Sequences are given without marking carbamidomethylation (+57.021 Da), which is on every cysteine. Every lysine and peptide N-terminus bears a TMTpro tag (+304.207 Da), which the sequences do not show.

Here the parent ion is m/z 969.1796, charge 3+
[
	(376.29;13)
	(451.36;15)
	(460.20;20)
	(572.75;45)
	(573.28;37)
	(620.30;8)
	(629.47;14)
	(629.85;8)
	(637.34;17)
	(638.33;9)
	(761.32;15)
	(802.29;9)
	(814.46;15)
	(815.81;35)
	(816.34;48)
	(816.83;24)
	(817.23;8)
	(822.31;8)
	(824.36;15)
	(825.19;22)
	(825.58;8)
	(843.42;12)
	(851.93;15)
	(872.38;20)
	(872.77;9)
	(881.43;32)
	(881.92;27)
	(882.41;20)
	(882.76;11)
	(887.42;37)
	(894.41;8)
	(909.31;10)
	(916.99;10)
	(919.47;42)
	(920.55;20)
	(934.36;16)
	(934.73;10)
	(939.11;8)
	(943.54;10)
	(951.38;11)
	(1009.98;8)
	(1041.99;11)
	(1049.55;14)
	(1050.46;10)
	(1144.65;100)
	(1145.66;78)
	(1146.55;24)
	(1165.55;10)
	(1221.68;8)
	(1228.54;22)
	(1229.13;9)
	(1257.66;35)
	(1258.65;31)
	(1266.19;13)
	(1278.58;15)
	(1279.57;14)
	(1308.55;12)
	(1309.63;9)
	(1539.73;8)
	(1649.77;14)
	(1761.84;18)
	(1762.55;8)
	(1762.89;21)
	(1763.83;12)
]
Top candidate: APFGFGPADGGPSWLPQPANWK
Assignment confidence: 0.99
Close rivals: none
Chemical formula: C126[13C]14H199N29[15N]4O34
Monoisotopic mass: 2904.5208 Da
Cleavages seen: 11 of 21
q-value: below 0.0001
Protein's organism: Streptomyces formicae
Ion assignments: y7 at 1144.65, y7 isotope at 1145.66, b14-H2O^2 at 816.34, y7^2 at 572.75, y5 at 919.47, y8 at 1257.66, y8 isotope at 1258.65, b15^2 at 881.92, b21^2 at 1228.54, b14^2 at 825.19, y5^2 at 460.20, y5 isotope at 920.55, b15-H2O^2 at 872.38, b15 at 1761.84, y2 at 637.34, b5 at 824.36, b11 at 1278.58, y11^2 at 814.46, y1 at 451.36, b11 isotope at 1279.57, b8 at 1049.55, y8^2 at 629.47, b1 or y3^2 at 376.29, y12^2 at 843.42, y17^2 at 1041.99, b8 isotope at 1050.46, y2 isotope at 638.33, b10 at 1221.68, b3 at 620.30, y4 at 822.31

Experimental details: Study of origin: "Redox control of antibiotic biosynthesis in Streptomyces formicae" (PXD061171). Sample source (organism): Streptomyces formicae. Sample details: material: whole-cell biomass; medium: SFM agar; time: 5 days growth. The digest was prepared with trypsin. Instrument used: Orbitrap Eclipse. Fragmentation used: CID. Low-resolution MS/MS; allow 0.5 m/z on fragment masses.